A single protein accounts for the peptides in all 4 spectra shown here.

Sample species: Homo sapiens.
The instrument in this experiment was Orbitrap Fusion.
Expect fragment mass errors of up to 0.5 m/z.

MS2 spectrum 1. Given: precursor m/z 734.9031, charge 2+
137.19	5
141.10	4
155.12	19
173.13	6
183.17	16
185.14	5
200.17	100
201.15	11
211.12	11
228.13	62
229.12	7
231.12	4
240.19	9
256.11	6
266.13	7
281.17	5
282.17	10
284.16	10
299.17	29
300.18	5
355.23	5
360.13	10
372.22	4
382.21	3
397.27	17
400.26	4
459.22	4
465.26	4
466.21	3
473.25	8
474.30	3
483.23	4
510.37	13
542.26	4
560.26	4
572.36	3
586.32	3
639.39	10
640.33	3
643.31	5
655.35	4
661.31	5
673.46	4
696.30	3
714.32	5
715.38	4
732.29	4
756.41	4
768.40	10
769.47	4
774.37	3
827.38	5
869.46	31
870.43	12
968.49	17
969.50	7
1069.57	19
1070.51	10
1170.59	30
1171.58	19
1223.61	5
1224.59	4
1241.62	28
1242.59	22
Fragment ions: 200.17 a2 | 228.13 b2 | 869.46 y7 | 1170.59 y10 | 299.17 b3 | 1241.62 y11 | 1242.59 y11 iso1 | 1069.57 y9 | 155.12 y1 | 1171.58 y10 iso1 | 968.49 y8 | 397.27 y3 | 510.37 y4 | 870.43 y7 iso1 | 211.12 b2-17 | 768.40 y6 | 1070.51 y9 iso1 | 282.17 b3-17 | 284.16 y2 | 639.39 y5 | 473.25 a5 | 969.50 y8 iso1 | 266.13 y2-18 | 1223.61 y11-18 | 281.17 b3-18 | 137.19 y1-18 | 483.23 b5-18 | 400.26 b4 | 769.47 y6 iso1 | 673.46 a7 | 372.22 a4 | 382.21 b4-18 | 640.33 y5 iso1 | 572.36 a6
Possible peptides:
  NLATTVTEEILEK[Label:13C(6)15N(2)] (prob. 0.99)

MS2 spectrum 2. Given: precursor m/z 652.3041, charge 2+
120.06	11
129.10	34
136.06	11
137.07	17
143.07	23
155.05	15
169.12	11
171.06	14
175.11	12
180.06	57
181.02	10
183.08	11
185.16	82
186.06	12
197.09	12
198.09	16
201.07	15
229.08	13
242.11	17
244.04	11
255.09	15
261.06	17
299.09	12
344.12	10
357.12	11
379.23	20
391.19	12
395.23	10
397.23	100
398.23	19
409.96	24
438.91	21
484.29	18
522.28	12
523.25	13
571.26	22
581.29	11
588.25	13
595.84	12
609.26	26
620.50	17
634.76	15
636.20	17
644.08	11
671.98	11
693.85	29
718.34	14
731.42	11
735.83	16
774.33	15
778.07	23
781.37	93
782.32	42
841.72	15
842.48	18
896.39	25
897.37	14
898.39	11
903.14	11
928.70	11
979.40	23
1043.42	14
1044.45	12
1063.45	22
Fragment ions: 781.37 y7 | 185.16 y1 | 782.32 y7 iso1 | 896.39 y8 | 571.26 y5 | 484.29 y4 | 261.06 b2 | 897.37 y8 iso1 | 1043.42 y9 | 523.25 b4 | 522.28 y9^2 | 1044.45 y9 iso1 | 595.84 y10^2 | 299.09 y2
Possible peptides:
  LM[Oxidation]M[Oxidation]DPLSGQNR[Label:13C(6)15N(4)] (prob. 0.99)

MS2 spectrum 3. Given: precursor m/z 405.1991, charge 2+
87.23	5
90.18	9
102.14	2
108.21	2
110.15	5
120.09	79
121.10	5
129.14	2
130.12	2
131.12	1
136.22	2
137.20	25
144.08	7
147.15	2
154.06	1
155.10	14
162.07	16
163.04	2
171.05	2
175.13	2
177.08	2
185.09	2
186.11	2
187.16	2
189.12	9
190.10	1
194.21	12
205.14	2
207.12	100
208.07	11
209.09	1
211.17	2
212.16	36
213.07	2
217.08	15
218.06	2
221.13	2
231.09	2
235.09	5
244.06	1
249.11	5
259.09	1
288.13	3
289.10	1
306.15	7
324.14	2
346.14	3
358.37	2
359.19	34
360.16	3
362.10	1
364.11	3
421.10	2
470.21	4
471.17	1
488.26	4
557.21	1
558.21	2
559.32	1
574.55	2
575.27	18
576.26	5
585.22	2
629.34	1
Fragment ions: 207.12 a2 | 120.09 immonium F | 212.16 y2 | 359.19 y3 | 137.20 y1-18 | 575.27 y5 | 217.08 b2-18 | 155.10 y1 | 194.21 y2-18 | 235.09 b2 | 576.26 y5 iso1 | 470.21 y4-18 | 488.26 y4 | 360.16 y3 iso1 | 288.13 y5^2 | 558.21 y5-17
Possible peptides:
  SFSEFGK[Label:13C(6)15N(2)] (prob. 0.99)

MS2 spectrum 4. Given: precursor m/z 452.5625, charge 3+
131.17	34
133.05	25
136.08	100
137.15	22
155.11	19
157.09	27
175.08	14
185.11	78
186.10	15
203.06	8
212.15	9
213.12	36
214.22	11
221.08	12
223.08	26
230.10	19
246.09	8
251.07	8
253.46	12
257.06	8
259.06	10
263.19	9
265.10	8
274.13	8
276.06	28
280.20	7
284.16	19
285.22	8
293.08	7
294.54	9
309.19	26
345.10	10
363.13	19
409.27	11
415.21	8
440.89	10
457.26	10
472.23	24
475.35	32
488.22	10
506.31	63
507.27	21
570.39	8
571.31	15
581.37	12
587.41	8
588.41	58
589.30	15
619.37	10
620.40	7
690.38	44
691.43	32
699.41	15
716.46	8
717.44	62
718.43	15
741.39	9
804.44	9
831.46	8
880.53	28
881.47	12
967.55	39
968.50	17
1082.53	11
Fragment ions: 136.08 immonium Y | 717.44 y6 | 588.41 y5 | 967.55 y8 | 475.35 y4 | 880.53 y7 | 309.19 y3 | 155.11 y1 | 968.50 y8 iso1 | 589.30 y5 iso1 | 699.41 y6-18 | 718.43 y6 iso1 | 1082.53 y9 | 440.89 y7^2 | 294.54 y7^3 or y5^2 | 212.15 y2 | 246.09 a2 | 274.13 b2 | 415.21 y10^3
Possible peptides:
  LC[Carbamidomethyl]DSYEIR[Label:13C(6)15N(4)]PGK[Label:13C(6)15N(2)] (prob. 0.99)

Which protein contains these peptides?
Heterogeneous nuclear ribonucleoprotein R (HNRNPR, O43390).

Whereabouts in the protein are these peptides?
LMMDPLSGQNR (196-206), LCDSYEIRPGK (225-235), NLATTVTEEILEK (347-359), SFSEFGK (360-366).

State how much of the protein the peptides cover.
42 of 633 residues covered (7%).